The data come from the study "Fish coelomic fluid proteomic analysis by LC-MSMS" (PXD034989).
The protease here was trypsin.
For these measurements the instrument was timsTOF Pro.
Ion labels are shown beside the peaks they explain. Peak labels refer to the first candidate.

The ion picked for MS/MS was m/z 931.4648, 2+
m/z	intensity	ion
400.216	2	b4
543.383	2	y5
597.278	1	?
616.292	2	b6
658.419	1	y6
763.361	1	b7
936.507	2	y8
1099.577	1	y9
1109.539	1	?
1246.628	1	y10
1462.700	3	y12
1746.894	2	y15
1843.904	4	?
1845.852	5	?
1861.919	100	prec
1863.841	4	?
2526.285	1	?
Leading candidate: DKGVSEFYDYDVALLK
Reliability: 90%
Calculated monoisotopic mass: 1860.9145 Da
Precursor mass error: +0.3 ppm
Explained intensity: 87%
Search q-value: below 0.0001
Neutral mass: 1860.915 Da
Stretches of unproven order: K2-V4, S5-E6, D9-Y10, V12-K16